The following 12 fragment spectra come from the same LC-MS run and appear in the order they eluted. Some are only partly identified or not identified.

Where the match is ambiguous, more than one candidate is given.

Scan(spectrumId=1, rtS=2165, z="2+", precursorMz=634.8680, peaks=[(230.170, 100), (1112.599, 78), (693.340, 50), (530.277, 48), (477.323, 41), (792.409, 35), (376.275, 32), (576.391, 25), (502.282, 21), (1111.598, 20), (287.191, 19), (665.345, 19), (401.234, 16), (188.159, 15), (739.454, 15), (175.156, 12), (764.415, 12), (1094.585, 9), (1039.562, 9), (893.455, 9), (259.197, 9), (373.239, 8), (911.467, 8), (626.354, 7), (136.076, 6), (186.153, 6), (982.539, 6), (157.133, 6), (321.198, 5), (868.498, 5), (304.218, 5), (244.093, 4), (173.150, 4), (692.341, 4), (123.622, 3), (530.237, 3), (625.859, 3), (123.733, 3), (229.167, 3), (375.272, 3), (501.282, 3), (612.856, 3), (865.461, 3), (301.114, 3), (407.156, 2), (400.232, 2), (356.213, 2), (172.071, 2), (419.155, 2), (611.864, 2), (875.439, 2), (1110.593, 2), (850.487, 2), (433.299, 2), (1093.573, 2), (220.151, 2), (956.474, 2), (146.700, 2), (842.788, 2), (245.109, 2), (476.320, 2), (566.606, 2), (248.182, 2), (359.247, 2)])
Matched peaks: 136.076 -> immonium Y | 230.170 -> cleaved tag | 244.093 -> int NE | 259.197 -> a1 | 287.191 -> b1 | 359.247 -> y1-NH3 | 373.239 -> a2 | 376.275 -> y1 | 401.234 -> b2 | 407.156 -> int NEY | 477.323 -> y2 | 502.282 -> a3 | 530.277 -> b3 | 576.391 -> y3 | 625.859 -> precursor-H2O^2 | 626.354 -> precursor-NH3^2 | 665.345 -> a4 | 693.340 -> b4 | 739.454 -> y4 | 764.415 -> a5 | 792.409 -> b5 | 850.487 -> y5-H2O | 865.461 -> a6 | 868.498 -> y5 | 875.439 -> b6-H2O | 893.455 -> b6 | 982.539 -> y6
Call: (tmt)-GNEYVTK(tmt)
Conf.: very strong, 99%
Precursor neutral mass: 1267.721 Da
Specificity: one end was not made by the enzyme

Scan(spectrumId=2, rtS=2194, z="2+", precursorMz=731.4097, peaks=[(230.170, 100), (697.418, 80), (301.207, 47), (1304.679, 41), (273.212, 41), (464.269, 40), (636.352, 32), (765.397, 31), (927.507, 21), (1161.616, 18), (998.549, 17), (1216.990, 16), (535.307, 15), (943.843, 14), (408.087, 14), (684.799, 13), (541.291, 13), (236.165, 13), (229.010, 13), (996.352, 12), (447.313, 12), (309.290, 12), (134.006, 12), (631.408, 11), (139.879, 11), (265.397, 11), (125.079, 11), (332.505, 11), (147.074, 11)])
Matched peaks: 230.170 -> cleaved tag | 273.212 -> a1 | 301.207 -> b1 | 447.313 -> y2 | 464.269 -> b2 | 535.307 -> b3 | 636.352 -> b4 | 697.418 -> y4 | 765.397 -> b5 | 927.507 -> y6 | 998.549 -> y7 | 1161.616 -> y8
Call: (tmt)-AYATEP(ox)HAK(tmt)
Conf.: weak, 45%
Other contenders: (tmt)-AYATEPH(ox)AK(tmt), very weak, 25%; none of these, very weak, 30%
The doubt is over which residue is modified.
Precursor neutral mass: 1460.805 Da

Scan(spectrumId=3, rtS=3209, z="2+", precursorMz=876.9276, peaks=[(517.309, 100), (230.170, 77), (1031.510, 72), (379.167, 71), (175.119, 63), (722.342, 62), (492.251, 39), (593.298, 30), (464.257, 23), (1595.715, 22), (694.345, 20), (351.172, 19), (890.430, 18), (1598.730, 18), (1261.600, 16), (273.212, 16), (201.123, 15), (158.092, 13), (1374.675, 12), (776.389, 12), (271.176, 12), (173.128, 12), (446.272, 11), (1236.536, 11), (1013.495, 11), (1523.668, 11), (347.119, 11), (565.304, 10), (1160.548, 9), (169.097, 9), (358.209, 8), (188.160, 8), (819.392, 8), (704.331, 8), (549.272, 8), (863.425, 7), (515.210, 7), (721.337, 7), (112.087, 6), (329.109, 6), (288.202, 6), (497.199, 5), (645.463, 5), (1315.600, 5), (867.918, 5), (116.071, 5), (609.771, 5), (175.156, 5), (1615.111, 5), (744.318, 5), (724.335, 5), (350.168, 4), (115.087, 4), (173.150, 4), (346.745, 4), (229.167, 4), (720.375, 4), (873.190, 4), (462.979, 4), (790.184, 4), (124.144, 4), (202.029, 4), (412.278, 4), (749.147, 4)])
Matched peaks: 112.087 -> immonium R-NH3 | 158.092 -> y1-NH3 | 169.097 -> int PA | 173.128 -> int SI-CO | 175.119 -> y1 | 201.123 -> int SI | 230.170 -> cleaved tag | 271.176 -> y2-NH3 | 288.202 -> y2 | 347.119 -> int SGSD | 351.172 -> a1 | 358.209 -> y3-NH3 | 379.167 -> b1 | 446.272 -> y4 | 464.257 -> a2 | 492.251 -> b2 | 515.210 -> int PASGSD | 517.309 -> y5 | 565.304 -> a3 | 593.298 -> b3 | 694.345 -> a4 | 704.331 -> b4-H2O | 722.342 -> b4 | 776.389 -> y8 | 819.392 -> b5 | 863.425 -> y9 | 867.918 -> precursor-H2O^2 | 890.430 -> b6 | 1013.495 -> y11-H2O | 1031.510 -> y11 | 1160.548 -> y12 | 1236.536 -> b10 | 1261.600 -> y13 | 1374.675 -> y14
Call: (tmt)-C(mmts)LTEPASGSDAASIR
Conf.: very strong, 99%
Precursor neutral mass: 1751.841 Da
Specificity: one end was not made by the enzyme

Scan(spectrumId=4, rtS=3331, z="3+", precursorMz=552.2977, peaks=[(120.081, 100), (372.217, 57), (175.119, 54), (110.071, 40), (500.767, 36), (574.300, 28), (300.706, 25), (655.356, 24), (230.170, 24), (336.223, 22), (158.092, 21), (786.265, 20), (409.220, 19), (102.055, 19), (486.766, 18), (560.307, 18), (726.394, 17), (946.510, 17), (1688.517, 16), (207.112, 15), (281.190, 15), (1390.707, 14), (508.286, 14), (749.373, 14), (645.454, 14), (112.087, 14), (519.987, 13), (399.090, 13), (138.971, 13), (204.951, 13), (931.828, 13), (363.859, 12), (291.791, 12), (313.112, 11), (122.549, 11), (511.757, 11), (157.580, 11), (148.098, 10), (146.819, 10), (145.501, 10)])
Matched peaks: 102.055 -> immonium E | 112.087 -> immonium R-NH3 | 120.081 -> immonium F | 158.092 -> y1-NH3 | 175.119 -> y1 | 230.170 -> cleaved tag | 372.217 -> b4^2 | 409.220 -> y3 | 500.767 -> b6^2 | 508.286 -> y4 | 574.300 -> b7^2 | 655.356 -> y5 | 726.394 -> b4-NH3
Call: (tmt)-LREN(deam)QEFVSFR
Conf.: strong, 95%
Precursor neutral mass: 1653.871 Da

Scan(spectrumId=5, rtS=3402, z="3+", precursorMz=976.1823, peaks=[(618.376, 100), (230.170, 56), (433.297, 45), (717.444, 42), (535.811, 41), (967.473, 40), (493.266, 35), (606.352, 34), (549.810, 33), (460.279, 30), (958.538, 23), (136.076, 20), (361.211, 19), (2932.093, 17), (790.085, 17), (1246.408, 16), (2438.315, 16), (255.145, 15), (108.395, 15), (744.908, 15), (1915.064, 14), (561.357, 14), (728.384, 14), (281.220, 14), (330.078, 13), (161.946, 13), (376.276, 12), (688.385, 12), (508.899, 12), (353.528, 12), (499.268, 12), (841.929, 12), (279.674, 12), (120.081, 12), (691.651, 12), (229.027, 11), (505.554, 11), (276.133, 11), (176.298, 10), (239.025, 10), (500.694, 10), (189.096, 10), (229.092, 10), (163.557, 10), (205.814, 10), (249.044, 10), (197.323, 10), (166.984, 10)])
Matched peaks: 120.081 -> immonium F | 136.076 -> immonium Y | 229.092 -> int NN | 230.170 -> cleaved tag | 276.133 -> int FQ | 376.276 -> y1 | 433.297 -> y2 | 493.266 -> b7^2 | 549.810 -> b8^2 | 561.357 -> y3 | 606.352 -> b9^2 | 618.376 -> y4 | 717.444 -> y5 | 744.908 -> b11^2 | 967.473 -> b15^2
Call: (tmt)-TSRPENAIIYNNSEDFQVGQGK(tmt) selected as M+1
Conf.: strong, 90%
Precursor neutral mass: 2925.525 Da (M+1 peak)

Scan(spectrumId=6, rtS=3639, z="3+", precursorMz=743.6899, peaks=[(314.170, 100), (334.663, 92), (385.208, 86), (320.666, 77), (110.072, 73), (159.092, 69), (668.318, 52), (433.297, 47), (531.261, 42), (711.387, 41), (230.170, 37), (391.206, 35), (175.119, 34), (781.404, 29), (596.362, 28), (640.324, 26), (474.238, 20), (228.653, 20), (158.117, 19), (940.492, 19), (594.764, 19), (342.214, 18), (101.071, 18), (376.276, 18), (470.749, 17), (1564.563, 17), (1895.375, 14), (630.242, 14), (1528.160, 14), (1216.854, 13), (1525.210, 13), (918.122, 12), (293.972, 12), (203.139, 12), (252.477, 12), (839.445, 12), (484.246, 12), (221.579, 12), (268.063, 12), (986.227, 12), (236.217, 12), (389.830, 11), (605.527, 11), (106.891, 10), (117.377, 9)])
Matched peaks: 101.071 -> immonium Q | 110.072 -> immonium H | 159.092 -> immonium W | 230.170 -> cleaved tag | 334.663 -> b4^2 | 376.276 -> y1 | 391.206 -> b5^2 | 433.297 -> y2 | 470.749 -> y6^2 | 474.238 -> b2 | 484.246 -> b6^2 | 531.261 -> b3 | 596.362 -> y3 | 640.324 -> a4 | 668.318 -> b4 | 711.387 -> y4 | 781.404 -> b5 | 839.445 -> y5 | 940.492 -> y6
Call: (tmt)-EDGHLWC(mmts)ATTQDYGK(tmt) selected as M+1
Conf.: very strong, 99%
Precursor neutral mass: 2228.048 Da (M+1 peak)

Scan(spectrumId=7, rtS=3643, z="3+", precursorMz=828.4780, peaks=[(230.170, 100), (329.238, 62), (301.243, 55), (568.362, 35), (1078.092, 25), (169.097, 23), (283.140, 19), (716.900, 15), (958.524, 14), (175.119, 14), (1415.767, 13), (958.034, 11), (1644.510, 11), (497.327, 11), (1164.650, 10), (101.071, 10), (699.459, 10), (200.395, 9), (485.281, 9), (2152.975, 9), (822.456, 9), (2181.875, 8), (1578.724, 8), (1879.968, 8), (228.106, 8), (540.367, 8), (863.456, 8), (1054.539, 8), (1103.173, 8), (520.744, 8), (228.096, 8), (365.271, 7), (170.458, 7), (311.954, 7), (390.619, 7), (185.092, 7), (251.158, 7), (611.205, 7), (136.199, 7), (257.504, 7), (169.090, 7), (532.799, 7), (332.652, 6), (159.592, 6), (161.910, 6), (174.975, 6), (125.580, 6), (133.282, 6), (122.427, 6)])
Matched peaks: 101.071 -> immonium Q | 175.119 -> y1 | 230.170 -> cleaved tag | 283.140 -> int PGQ | 301.243 -> a1 | 329.238 -> b1 | 485.281 -> y4 | 497.327 -> b3 | 532.799 -> y9^2 | 540.367 -> a4 | 568.362 -> b4 | 716.900 -> y13^2 | 822.456 -> precursor-NH3^3 | 958.034 -> y18^2 | 1415.767 -> y13-NH3
Call: (tmt)-VPAAPGQSLPSLAPQPTRPVNR selected as M+1
Conf.: moderate, 70%
Other contenders: (tmt)-VPAAPGQ(deam)SLPSLAPQPTRPVNR, very weak, 20%
Either deamidation, or the instrument picked a heavier isotope.
Precursor neutral mass: 2482.412 Da (M+1 peak)

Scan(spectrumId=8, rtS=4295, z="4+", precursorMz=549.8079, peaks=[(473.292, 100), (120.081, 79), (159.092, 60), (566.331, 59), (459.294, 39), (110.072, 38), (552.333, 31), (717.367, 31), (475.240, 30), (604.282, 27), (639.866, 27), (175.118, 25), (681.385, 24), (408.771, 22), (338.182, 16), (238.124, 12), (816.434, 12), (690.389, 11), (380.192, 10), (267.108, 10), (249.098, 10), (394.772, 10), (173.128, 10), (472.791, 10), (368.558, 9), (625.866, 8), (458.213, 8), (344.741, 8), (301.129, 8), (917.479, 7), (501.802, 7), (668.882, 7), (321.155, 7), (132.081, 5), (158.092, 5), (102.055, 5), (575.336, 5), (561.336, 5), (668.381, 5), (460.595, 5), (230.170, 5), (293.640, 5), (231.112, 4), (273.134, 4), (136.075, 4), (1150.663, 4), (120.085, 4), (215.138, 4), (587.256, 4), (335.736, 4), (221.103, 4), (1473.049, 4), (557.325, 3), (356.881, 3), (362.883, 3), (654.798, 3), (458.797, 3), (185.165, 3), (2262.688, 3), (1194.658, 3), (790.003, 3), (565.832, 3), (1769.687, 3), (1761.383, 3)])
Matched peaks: 102.055 -> immonium E | 110.072 -> immonium H | 120.081 -> immonium F | 136.075 -> immonium Y | 158.092 -> y1-NH3 | 159.092 -> immonium W | 175.118 -> y1 | 230.170 -> cleaved tag | 238.124 -> y3^2 | 249.098 -> int EH-H2O | 267.108 -> int EH | 273.134 -> int HY-CO | 293.640 -> y4-H2O^2 | 301.129 -> int HY | 321.155 -> y2-NH3 | 335.736 -> b2-H2O^2 | 338.182 -> y2 | 344.741 -> b2^2 | 380.192 -> int LEH | 408.771 -> b3^2 | 458.213 -> y3-NH3 | 473.292 -> b4^2 | 475.240 -> y3 | 557.325 -> b5-H2O^2 | 566.331 -> b5^2 | 587.256 -> y4-NH3 | 604.282 -> y4 | 639.866 -> b6^2 | 681.385 -> b7-H2O^2 | 690.389 -> b7^2 | 717.367 -> y5 | 816.434 -> y6 | 917.479 -> y7
Call: (tmt)-K(tmt)TQEWFTVLEHYR selected as M+1
Conf.: very strong, 99%
Precursor neutral mass: 2195.202 Da (M+1 peak)

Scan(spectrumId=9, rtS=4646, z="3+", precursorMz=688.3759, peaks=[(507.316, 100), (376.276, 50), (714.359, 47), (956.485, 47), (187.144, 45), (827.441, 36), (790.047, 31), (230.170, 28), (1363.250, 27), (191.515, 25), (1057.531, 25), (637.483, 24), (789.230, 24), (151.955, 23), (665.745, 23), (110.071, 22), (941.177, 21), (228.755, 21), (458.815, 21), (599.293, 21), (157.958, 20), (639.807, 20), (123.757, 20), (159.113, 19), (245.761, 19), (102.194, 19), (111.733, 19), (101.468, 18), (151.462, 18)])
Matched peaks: 187.144 -> a2 | 230.170 -> cleaved tag | 376.276 -> y1 | 507.316 -> y2 | 714.359 -> b6 | 827.441 -> b7 | 956.485 -> b8 | 1057.531 -> b9
Call: TIRPMDIETIEASVMK(tmt)
Conf.: strong, 90%
Precursor neutral mass: 2062.106 Da

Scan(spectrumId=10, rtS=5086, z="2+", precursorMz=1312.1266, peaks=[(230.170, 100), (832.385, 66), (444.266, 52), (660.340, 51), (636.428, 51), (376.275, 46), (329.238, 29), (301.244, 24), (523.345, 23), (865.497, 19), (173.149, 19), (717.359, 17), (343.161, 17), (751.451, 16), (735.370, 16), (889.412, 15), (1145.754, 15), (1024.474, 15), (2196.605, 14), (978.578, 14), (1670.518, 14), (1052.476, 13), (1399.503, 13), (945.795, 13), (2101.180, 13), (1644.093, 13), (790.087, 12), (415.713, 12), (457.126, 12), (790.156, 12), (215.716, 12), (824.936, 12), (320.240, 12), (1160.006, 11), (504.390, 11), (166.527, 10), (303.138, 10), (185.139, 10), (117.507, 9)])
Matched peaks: 230.170 -> cleaved tag | 301.244 -> a1 | 329.238 -> b1 | 343.161 -> int LND | 376.275 -> y1 | 444.266 -> b2 | 523.345 -> y2 | 636.428 -> y3 | 660.340 -> b4 | 717.359 -> b5 | 751.451 -> y4 | 832.385 -> b6 | 865.497 -> y5 | 889.412 -> b7 | 978.578 -> y6 | 1024.474 -> a8 | 1052.476 -> b8
Call: (tmt)-VDTDGN(deam)GYISC(mmts)NELNDLFK(tmt) selected as M+1
Conf.: strong, 90%
Precursor neutral mass: 2622.239 Da (M+1 peak)

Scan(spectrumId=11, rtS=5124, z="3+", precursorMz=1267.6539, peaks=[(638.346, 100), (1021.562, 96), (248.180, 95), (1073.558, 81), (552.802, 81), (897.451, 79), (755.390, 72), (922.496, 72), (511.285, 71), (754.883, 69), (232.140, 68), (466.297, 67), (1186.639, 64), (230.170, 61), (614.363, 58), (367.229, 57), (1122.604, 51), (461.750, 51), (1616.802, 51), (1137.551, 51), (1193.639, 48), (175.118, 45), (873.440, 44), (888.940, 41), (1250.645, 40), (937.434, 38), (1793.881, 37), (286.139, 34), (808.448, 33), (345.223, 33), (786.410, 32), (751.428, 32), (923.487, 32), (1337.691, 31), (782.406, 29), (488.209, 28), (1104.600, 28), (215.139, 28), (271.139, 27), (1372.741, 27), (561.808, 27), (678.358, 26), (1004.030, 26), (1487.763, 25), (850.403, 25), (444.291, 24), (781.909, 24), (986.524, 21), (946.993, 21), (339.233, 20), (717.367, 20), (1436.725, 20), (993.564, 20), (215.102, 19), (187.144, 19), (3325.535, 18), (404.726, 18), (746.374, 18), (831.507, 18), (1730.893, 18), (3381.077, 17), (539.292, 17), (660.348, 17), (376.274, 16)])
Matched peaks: 175.118 -> y1 | 215.102 -> int DV | 230.170 -> cleaved tag | 232.140 -> y2 | 271.139 -> int GNV | 286.139 -> int GDL | 339.233 -> a1 | 345.223 -> y3 | 367.229 -> b1 | 404.726 -> b6^2 | 444.291 -> y4 | 461.750 -> b7^2 | 466.297 -> b2 | 511.285 -> b8^2 | 552.802 -> b9-H2O^2 | 561.808 -> b9^2 | 614.363 -> y6-CH4SO | 638.346 -> b4 | 660.348 -> y6-H2O | 678.358 -> y6 | 717.367 -> b13-H2O^2 | 746.374 -> b14-NH3^2 | 751.428 -> b5 | 754.883 -> b14^2 | 755.390 -> b14^2 M+1 | 786.410 -> y8-CH4SO | 808.448 -> b6 | 850.403 -> y8 | 873.440 -> y9-CH4SO | 888.940 -> b17-NH3^2 | 897.451 -> b17^2 | 922.496 -> b7 | 937.434 -> y9 | 946.993 -> b18^2 | 986.524 -> y10-CH4SO | 993.564 -> a8 | 1021.562 -> b8 | 1073.558 -> y11-CH4SO | 1104.600 -> b9-H2O | 1122.604 -> b9 | 1137.551 -> y11 | 1186.639 -> y12-CH4SO | 1193.639 -> b10 | 1337.691 -> b12 | 1372.741 -> y14-CH4SO | 1436.725 -> y14 | 1487.763 -> y15-CH4SO | 1616.802 -> y16-CH4SO | 1793.881 -> b17
Call: (tmt)-HVGDLGNVTAGSNGVADVLIEDSVISLSGDM(ox)SVIGR selected as M+2
Conf.: very strong, 99%
Precursor neutral mass: 3799.940 Da (M+2 peak)

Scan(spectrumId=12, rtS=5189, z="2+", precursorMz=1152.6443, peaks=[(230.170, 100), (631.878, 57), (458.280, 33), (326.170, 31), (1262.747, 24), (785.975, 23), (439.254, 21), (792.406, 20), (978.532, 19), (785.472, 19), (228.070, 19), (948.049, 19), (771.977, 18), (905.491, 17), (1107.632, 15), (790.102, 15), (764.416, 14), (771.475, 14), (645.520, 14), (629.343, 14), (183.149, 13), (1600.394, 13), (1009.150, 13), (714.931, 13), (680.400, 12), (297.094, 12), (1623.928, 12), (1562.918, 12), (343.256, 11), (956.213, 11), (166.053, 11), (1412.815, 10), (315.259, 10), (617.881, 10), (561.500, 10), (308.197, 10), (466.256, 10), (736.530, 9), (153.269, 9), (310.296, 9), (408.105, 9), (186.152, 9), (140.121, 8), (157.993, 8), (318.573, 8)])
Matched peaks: 166.053 -> y1 | 230.170 -> cleaved tag | 297.094 -> y2 | 308.197 -> int PPI | 315.259 -> a1 | 326.170 -> int PLD | 343.256 -> b1 | 439.254 -> int IPLD | 458.280 -> b2 | 629.343 -> b4 | 680.400 -> b8^2 | 764.416 -> a5 | 785.472 -> b10^2 | 785.975 -> b10^2 M+1 | 792.406 -> b5 | 905.491 -> b6 | 948.049 -> b13^2 | 978.532 -> y9-CH4SO | 1262.747 -> b7
Call: (tmt)-LDGNYLK(tmt)PPIPLDLMM(ox)
Conf.: weak, 60%
Other contenders: (tmt)-LDGNYLK(tmt)PPIPLDLM(ox)M, very weak, 35%
The doubt is over which residue is modified.
Precursor neutral mass: 2303.274 Da

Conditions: The sample derives from Oryctolagus cuniculus. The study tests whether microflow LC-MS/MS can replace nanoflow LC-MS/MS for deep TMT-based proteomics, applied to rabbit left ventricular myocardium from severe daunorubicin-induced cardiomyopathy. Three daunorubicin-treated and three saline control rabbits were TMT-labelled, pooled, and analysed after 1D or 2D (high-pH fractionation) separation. The sample: strain: New Zealand White; material: left ventricular myocardium; tmt channels: daunorubicin-treated and saline control, 3 animals each. Digestion was done with trypsin. Mass spectrometer Q Exactive, fragmentation HCD.